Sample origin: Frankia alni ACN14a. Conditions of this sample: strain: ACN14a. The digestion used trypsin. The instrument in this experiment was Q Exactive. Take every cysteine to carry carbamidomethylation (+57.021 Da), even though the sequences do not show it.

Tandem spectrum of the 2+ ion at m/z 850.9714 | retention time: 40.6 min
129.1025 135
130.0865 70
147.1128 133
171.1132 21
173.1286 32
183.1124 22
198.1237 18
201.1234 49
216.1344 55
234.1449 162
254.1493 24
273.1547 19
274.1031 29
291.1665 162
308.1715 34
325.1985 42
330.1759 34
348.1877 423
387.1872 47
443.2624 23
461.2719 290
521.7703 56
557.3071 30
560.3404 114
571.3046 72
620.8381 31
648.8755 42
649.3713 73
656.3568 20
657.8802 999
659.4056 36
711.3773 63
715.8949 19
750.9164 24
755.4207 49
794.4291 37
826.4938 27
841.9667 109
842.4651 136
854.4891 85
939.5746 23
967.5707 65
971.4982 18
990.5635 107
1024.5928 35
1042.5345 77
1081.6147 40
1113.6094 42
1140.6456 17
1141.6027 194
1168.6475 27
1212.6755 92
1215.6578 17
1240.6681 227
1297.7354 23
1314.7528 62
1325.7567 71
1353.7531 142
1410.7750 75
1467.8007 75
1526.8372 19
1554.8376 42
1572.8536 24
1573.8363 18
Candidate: LSADPARPYAVVLGGSK [99%]
Mods: none
Chemical formula: C76H125N21O23
Matched intensity: 90%
Backbone bonds with an ion: 12 of 16
Neutral mass: 1699.928 Da
Identified fragments: 147.1128 (y1), 234.1449 (y2), 291.1665 (y3), 348.1877 (y4), 461.2719 (y5), 560.3404 (y6), 659.4056 (y7), 990.5635 (y10), 1314.7528 (y13), 657.8802 (y13^2), 750.9164 (y15^2), 794.4291 (y16^2), 201.1234 (b2), 387.1872 (b4), 711.3773 (b7), 971.4982 (b9), 1042.5345 (b10), 521.7703 (b10^2), 1141.6027 (b11), 571.3046 (b11^2), 1240.6681 (b12), 620.8381 (b12^2), 1353.7531 (b13), 1410.7750 (b14), 1467.8007 (b15), 1554.8376 (b16), 129.1025 (y1-H2O), 130.0865 (y1-NH3), 216.1344 (y2-H2O), 273.1547 (y3-H2O), 330.1759 (y4-H2O), 443.2624 (y5-H2O), 1297.7354 (y13-NH3), 648.8755 (y13-H2O^2), 649.3713 (y13-NH3^2), 183.1124 (b2-H2O), 254.1493 (b3-H2O), 173.1286 (a2), 1113.6094 (a11), 1212.6755 (a12), 1325.7567 (a13), 1526.8372 (a16), 841.9667 (p-H2O^2), 842.4651 (p-NH3^2), 171.1132 (internal-AV), 274.1031 (internal-SAD), 325.1985 (internal-PAR)